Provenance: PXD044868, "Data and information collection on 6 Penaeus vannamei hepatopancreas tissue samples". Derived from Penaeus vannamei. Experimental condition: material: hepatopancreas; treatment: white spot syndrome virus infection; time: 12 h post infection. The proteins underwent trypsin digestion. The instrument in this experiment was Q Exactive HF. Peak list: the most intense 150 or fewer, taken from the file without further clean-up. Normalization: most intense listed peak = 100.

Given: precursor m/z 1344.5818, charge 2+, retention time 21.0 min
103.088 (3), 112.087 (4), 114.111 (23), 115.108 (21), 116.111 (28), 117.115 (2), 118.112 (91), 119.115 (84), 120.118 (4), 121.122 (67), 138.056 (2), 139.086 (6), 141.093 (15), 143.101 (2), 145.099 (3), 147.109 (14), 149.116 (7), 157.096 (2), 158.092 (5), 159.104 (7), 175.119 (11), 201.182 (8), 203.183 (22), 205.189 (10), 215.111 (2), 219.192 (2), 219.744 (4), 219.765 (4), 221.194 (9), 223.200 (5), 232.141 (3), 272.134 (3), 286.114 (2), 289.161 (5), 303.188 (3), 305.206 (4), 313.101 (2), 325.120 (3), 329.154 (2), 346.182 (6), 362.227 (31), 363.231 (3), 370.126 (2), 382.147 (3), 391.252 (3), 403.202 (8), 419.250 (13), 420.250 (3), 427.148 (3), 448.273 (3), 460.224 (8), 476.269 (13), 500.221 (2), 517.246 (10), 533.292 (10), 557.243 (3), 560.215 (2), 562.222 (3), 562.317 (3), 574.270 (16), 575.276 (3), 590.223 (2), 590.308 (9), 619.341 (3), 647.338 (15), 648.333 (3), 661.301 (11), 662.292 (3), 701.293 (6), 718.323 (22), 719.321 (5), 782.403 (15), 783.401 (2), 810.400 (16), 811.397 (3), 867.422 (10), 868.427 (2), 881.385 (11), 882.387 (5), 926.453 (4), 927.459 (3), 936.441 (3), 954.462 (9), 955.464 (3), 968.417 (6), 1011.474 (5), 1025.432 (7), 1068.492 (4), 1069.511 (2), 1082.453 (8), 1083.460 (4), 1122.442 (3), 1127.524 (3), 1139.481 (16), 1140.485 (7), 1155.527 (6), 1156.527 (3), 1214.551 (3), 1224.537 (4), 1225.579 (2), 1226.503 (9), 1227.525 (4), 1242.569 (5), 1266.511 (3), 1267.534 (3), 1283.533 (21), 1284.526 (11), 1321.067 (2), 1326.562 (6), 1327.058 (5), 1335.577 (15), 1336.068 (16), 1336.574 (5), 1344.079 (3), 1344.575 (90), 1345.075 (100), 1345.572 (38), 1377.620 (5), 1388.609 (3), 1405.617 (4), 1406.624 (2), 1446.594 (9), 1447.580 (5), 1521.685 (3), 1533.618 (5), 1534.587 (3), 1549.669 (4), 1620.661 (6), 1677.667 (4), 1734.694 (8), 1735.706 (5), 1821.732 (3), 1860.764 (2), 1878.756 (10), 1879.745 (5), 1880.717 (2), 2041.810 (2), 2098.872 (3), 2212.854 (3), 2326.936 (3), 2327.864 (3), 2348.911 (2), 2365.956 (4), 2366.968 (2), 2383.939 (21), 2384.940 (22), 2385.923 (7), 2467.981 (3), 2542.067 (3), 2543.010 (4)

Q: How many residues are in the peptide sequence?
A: Residue count: 31.

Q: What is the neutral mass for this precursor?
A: 2687.149 Da, where the mass equals 2 times (m/z − 1.00728).

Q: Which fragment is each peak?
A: 175.119 y1 +R, 232.141 y2 +G, 289.161 y3 +G, 346.182 y4 +G, 403.202 y5 +G, 460.224 y6 +G, 517.246 y7 +G, 574.270 y8 +G, 661.301 y9 +S, 718.323 y10 +G, 881.385 y11 +Y, 968.417 y12 +S, 1025.432 y13 +G, 1082.453 y14 +G, 1139.481 y15 +G, 1226.503 y16 +S, 1283.533 y17 +G, 1446.594 y18 +Y, 1533.618 y19 +S, 1620.661 y20 +S, 1677.667 y21 +G, 1734.694 y22 +G, 1821.732 y23 +S, 1878.756 y24 +G, 2041.810 y25 +Y, 2098.872 y26 +G, 2212.854 y28 +GG, 2326.936 y30 +GG, 362.227 b1 +(itraq8)-G, 419.250 b2 +G, 476.269 b3 +G, 533.292 b4 +G, 590.308 b5 +G, 647.338 b6 +G, 810.400 b7 +Y, 867.422 b8 +G, 954.462 b9 +S, 1011.474 b10 +G, 1068.492 b11 +G, 1155.527 b12 +S, 1242.569 b13 +S, 1405.617 b14 +Y, 1549.669 b16 +GS, 158.092 y1-NH3, 215.111 y2-NH3, 272.134 y3-NH3, 329.154 y4-NH3, 500.221 y7-NH3, 557.243 y8-NH3, 701.293 y10-NH3, 1122.442 y15-NH3, 1266.511 y17-NH3, 1860.764 y24-H2O, 936.441 b9-H2O, 1224.537 b13-H2O, 391.252 a2, 448.273 a3, 619.341 a6, 782.403 a7, 926.453 a9, 1377.620 a14, 1521.685 a16, 1335.577 precursor-H2O^2+, 1344.575 precursor^2+, 112.087 immonium R-NH3, 114.111 reporter ion, 115.108 reporter ion, 116.111 reporter ion, 117.115 reporter ion, 118.112 reporter ion, 119.115 reporter ion, 120.118 reporter ion, 121.122 reporter ion, 363.231 b1 iso1, 420.250 b2 iso1, 575.276 y8 iso1, 719.321 y10 iso1, 783.401 a7 iso1, 811.397 b7 iso1, 868.427 b8 iso1, 882.387 y11 iso1, 927.459 a9 iso1, 955.464 b9 iso1, 1083.460 y14 iso1, 1140.485 y15 iso1, 1156.527 b12 iso1, 1284.526 y17 iso1, 1336.068 precursor-H2O^2+ iso1, 1336.574 precursor-H2O^2+ iso2, 1345.075 precursor^2+ iso1, 1345.572 precursor^2+ iso2, 1406.624 b14 iso1, 1735.706 y22 iso1, 1879.745 y24 iso1

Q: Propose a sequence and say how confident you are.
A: (itraq8)-GGGGGGYGSGGSSYGSGGGSYGSGGGGGGGR - very strong